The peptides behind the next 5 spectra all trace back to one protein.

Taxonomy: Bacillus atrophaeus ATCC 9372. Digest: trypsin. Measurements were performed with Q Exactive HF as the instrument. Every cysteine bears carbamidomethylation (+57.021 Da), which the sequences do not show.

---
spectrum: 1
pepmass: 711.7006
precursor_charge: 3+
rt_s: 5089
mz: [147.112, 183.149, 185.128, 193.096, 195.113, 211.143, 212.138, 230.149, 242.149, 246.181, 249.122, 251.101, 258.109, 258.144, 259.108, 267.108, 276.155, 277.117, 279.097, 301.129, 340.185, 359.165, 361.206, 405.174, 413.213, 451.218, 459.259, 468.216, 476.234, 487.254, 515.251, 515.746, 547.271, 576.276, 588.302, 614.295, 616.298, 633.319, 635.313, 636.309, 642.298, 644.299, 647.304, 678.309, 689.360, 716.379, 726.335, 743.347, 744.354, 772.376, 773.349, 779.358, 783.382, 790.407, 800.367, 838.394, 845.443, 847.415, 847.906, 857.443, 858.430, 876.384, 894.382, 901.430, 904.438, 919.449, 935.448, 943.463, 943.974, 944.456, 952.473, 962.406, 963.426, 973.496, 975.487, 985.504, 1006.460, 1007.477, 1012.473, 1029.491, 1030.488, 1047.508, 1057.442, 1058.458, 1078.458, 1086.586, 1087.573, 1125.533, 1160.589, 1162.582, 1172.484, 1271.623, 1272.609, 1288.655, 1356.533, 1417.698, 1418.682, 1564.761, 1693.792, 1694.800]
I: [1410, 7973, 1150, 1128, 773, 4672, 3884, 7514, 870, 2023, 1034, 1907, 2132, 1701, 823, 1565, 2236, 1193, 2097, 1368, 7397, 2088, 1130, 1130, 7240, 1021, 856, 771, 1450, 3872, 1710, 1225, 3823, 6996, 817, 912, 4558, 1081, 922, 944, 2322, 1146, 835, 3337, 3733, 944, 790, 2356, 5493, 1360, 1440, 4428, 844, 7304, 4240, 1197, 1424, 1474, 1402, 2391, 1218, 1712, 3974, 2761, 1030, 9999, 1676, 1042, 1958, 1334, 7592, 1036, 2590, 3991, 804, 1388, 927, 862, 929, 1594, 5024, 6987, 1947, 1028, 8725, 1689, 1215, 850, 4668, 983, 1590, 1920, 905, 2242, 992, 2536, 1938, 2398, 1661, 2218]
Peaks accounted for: y1 +K = 147.112 | y2 +E = 276.155 | y3 +H = 413.213 | y4 +Y = 576.276 | y5 +L = 689.360 | y6 +T = 790.407 | y7 +E = 919.449 | y8 +Q = 1047.508 | y9 +L = 1160.589 | y10 +Q = 1288.655 | y11 +E = 1417.698 | y12 +F = 1564.761 | y13 +E = 1693.792 | y15++ +PI = 952.473 | y15+++ = 635.313 | b2 +TK = 230.149 | b7 = 845.443 | b8 +Q = 973.496 | b8++ = 487.254 | b9 +L = 1086.586 | y2-H2O = 258.144 | y7-H2O++ = 451.218 | y8-H2O = 1029.491 | y8-NH3 = 1030.488 | y8-H2O++ = 515.251 | y8-NH3++ = 515.746 | y10-NH3 = 1271.623 | y10-NH3++ = 636.309 | y13-H2O++ = 838.394 | y15-H2O++ = 943.463 | b2-H2O = 212.138 | internal-PI-CO = 183.149 | internal-PI = 211.143 | internal-QL = 242.149 | internal-EF-CO = 249.122 | internal-EQ = 258.109 | internal-EF-H2O = 259.108 | internal-HE = 267.108 | internal-EF = 277.117 | internal-YH = 301.129 | internal-PIE = 340.185 | internal-FEQ = 405.174 | internal-PIEFE = 616.298 | internal-PIEFEQ = 744.354 | y13 M+1 = 1694.800
Peptide: TKPIEFEQLQETLYHEK
Assignment confidence: near certain
Looks chimeric with: SDRPWTGYDYDTMADDVK, charge 3, m/z 712.31; its peaks: y2 = 246.181 | b3 = 359.165 | y3 = 361.206 | y4 = 476.234 | y5 = 547.271 | b5 = 642.298 | y6 = 678.309 | b6 = 743.347 | y7 = 779.358 | b7 = 800.367 | y8 = 894.382 | b8 = 963.426 | y9 = 1057.442 | b9 = 1078.458

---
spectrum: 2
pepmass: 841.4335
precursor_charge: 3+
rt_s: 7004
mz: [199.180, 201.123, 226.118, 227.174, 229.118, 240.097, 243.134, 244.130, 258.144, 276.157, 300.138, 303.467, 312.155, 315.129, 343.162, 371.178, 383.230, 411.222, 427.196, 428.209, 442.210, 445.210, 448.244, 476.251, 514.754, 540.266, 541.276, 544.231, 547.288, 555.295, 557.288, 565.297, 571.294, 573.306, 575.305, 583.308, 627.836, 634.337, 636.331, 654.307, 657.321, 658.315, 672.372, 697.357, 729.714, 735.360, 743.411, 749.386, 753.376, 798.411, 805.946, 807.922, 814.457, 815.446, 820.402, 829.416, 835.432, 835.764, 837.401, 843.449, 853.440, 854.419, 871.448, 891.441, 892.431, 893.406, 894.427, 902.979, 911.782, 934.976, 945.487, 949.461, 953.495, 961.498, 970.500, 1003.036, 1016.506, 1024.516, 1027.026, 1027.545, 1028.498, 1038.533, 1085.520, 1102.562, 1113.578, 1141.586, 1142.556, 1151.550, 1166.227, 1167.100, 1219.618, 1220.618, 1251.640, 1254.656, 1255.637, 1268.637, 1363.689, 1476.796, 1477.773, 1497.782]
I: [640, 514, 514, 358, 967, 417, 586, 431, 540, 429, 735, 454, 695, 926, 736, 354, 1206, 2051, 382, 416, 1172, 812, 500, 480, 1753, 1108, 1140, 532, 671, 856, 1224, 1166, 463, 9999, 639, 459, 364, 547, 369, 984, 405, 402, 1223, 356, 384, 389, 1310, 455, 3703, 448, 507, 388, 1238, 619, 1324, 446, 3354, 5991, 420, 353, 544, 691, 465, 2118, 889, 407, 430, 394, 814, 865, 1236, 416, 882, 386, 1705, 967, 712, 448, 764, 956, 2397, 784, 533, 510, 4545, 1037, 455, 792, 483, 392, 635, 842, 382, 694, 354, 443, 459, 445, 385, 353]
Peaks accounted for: y2 +EK = 276.157 | y4 +TA = 448.244 | y6 +SV = 634.337 | y8 +AD = 820.402 | y9 +A = 891.441 | y10 +H = 1028.498 | y10++ = 514.754 | y11 +L = 1141.586 | y11++ = 571.294 | y12 +L = 1254.656 | y12++ = 627.836 | y15 +SGV = 1497.782 | y15++ = 749.386 | y16++ +I = 805.946 | y18++ +EE = 934.976 | y19++ +A = 970.500 | y20++ +L = 1027.026 | b5 = 583.308 | b12 = 1268.637 | y2-H2O = 258.144 | y14-NH3++ = 697.357 | y19-H2O++ = 961.498 | b5-H2O = 565.297 | b6-H2O = 636.331 | b8-H2O = 894.427 | b11-H2O = 1151.550 | b13-H2O = 1363.689 | b14-H2O = 1476.796 | b14-NH3 = 1477.773 | b15-NH3++ = 807.922 | b16-NH3++ = 843.449 | precursor-H2O+++ = 835.432 | precursor-NH3+++ = 835.764 | internal-SGV-H2O = 226.118 | internal-SGV = 244.130
Peptide: EPDKLAEEISGVLLHAADSVTAEK
Assignment confidence: very likely

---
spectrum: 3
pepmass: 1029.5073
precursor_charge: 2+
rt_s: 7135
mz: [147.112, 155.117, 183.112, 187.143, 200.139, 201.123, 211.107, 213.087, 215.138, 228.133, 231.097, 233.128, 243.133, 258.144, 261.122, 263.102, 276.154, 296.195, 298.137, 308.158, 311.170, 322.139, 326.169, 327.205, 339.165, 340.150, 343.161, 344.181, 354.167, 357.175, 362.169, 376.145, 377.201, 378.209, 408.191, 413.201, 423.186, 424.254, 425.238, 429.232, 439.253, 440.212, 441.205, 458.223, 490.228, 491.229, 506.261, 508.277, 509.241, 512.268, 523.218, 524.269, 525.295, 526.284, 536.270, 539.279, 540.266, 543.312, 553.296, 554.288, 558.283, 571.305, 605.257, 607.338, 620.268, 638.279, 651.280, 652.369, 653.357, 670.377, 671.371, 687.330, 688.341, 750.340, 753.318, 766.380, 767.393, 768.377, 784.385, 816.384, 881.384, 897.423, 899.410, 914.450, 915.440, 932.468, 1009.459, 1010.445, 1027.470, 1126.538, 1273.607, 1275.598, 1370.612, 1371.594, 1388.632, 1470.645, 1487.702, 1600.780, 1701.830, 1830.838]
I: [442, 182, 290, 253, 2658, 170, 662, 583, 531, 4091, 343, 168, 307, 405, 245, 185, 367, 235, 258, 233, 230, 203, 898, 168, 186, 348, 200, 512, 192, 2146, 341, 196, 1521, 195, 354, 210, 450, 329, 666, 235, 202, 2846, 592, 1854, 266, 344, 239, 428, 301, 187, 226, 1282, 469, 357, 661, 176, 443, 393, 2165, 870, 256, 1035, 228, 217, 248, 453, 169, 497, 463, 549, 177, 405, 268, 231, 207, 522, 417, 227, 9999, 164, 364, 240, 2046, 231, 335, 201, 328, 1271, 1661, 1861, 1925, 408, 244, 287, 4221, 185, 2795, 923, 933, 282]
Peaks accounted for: y1 +K = 147.112 | y2 +E = 276.154 | y3 +T = 377.201 | y4 +F = 524.269 | y5 +Y = 687.330 | y6 +P = 784.385 | y7 +D = 899.410 | y8 +Q = 1027.470 | y9 +V = 1126.538 | y10 +F = 1273.607 | y11 +D = 1388.632 | y12 +V = 1487.702 | y13 +L = 1600.780 | y14 +T = 1701.830 | b2 +NL = 228.133 | b3 +E = 357.175 | b4 +T = 458.223 | b5 +L = 571.305 | b6 +V = 670.377 | b8 +DF = 932.468 | y2-H2O = 258.144 | y4-H2O = 506.261 | y6-H2O = 766.380 | y8-H2O = 1009.459 | y8-NH3 = 1010.445 | y11-H2O = 1370.612 | y11-NH3 = 1371.594 | b2-NH3 = 211.107 | b3-H2O = 339.165 | b3-NH3 = 340.150 | b4-H2O = 440.212 | b5-H2O = 553.296 | b6-H2O = 652.369 | b7-H2O = 767.393 | b7-NH3 = 768.377 | b8-H2O = 914.450 | b8-NH3 = 915.440 | a2 = 200.139 | a5 = 543.312 | internal-TL-CO = 187.143 | internal-DP = 213.087 | internal-TL = 215.138 | internal-ET = 231.097 | internal-PY-CO = 233.128 | internal-LE = 243.133 | internal-PY = 261.122 | internal-DF = 263.102 | internal-LET-H2O = 326.169 | internal-VQD = 343.161 | internal-LET = 344.181 | internal-VDF = 362.169 | internal-PYF = 408.191 | internal-TLVD = 429.232 | internal-DFVQ = 490.228 | internal-PYFT = 509.241 | internal-DPYF = 523.218 | internal-PYFTE = 638.279
Peptide: NLETLVDFVQDPYFTEK
Assignment confidence: near certain

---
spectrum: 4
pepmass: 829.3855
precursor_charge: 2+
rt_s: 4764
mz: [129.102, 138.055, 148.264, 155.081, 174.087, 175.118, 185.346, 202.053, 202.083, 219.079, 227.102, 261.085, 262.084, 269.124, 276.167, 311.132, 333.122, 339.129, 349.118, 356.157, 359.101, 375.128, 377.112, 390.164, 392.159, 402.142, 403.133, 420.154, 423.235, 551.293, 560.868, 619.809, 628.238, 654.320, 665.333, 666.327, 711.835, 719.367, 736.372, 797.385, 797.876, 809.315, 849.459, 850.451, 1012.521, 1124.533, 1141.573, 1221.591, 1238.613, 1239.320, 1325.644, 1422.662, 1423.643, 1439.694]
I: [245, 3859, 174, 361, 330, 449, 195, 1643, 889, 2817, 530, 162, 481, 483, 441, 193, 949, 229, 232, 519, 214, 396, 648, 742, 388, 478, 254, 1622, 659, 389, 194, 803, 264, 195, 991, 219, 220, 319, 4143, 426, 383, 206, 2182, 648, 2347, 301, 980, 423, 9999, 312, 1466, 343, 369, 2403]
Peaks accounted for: y1 +R = 175.118 | y2 +T = 276.167 | y3 +F = 423.235 | y4 +Q = 551.293 | y5 +N = 665.333 | y6 +A = 736.372 | y7 +I = 849.459 | y8 +Y = 1012.521 | y9 +E = 1141.573 | y10 +P = 1238.613 | y10++ = 619.809 | y11 +S = 1325.644 | y12 +N = 1439.694 | b2 +AM[Oxidation] = 219.079 | b3 +N = 333.122 | b4 +S = 420.154 | b7 +PEY = 809.315 | y9-NH3 = 1124.533 | y10-NH3 = 1221.591 | y11-H2O++ = 654.320 | y12-NH3 = 1422.662 | y12-NH3++ = 711.835 | b2-CH4SO = 155.081 | b3-CH4SO = 269.124 | b4-CH4SO = 356.157 | b4-H2O = 402.142 | b4-NH3 = 403.133 | b6-H2O = 628.238 | a4 = 392.159 | precursor-CH4SO++ = 797.385 | internal-NS-CO = 174.087 | internal-NS = 202.083 | internal-PE = 227.102 | internal-M[Oxidation]N = 262.084 | internal-M[Oxidation]NS = 349.118 | internal-PEY = 390.164
Peptide: AM[Oxidation]NSPEYIANQFTR
Assignment confidence: near certain

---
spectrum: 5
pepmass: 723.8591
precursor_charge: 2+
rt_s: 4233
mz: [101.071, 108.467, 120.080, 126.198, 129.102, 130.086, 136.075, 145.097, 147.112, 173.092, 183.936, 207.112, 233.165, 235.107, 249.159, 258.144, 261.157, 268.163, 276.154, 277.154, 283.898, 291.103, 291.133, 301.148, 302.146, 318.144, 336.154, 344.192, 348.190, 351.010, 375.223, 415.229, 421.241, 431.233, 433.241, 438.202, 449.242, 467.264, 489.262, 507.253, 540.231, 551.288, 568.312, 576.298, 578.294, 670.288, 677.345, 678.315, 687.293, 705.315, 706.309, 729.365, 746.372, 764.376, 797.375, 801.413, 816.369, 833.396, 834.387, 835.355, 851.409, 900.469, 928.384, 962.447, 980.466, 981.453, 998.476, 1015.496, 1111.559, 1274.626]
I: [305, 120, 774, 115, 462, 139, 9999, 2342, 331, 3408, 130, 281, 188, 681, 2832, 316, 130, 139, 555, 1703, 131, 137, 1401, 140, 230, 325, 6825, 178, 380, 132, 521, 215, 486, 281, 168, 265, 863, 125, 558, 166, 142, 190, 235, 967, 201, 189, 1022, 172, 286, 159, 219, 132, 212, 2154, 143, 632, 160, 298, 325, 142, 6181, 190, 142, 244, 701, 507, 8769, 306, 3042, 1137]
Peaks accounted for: y1 +K = 147.112 | y2 +E = 276.154 | y3 +V = 375.223 | y4 +N = 489.262 | y5 +S = 576.298 | y6 +T = 677.345 | y7 +S = 764.376 | y8 +S = 851.409 | y9 +F = 998.476 | y10 +L = 1111.559 | y11 +Y = 1274.626 | b2 +TA = 173.092 | b3 +Y = 336.154 | b4 +L = 449.242 | y1-H2O = 129.102 | y1-NH3 = 130.086 | y2-H2O = 258.144 | y7-H2O = 746.372 | y8-H2O = 833.396 | y8-NH3 = 834.387 | y9-H2O = 980.466 | y9-NH3 = 981.453 | b3-H2O = 318.144 | b4-H2O = 431.233 | b5-H2O = 578.294 | a2 = 145.097 | a4 = 421.241 | internal-AY-CO = 207.112 | internal-LF-CO = 233.165 | internal-AY = 235.107 | internal-YL-CO = 249.159 | internal-LF = 261.157 | internal-YL = 277.154 | internal-SNV = 301.148 | internal-AYL = 348.190 | imm. F = 120.080 | imm. Y = 136.075
Peptide: TAYLFSSTSNVEK
Assignment confidence: near certain

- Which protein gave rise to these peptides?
  Processing protease (BATR1942_06235, A0ABM5LWW2).

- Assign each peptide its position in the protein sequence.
  TKPIEFEQLQETLYHEK (2-18), TAYLFSSTSNVEK (102-114), NLETLVDFVQDPYFTEK (115-131), EPDKLAEEISGVLLHAADSVTAEK (332-355), AMNSPEYIANQFTR (370-383).

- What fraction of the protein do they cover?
  85/428 residues (20%).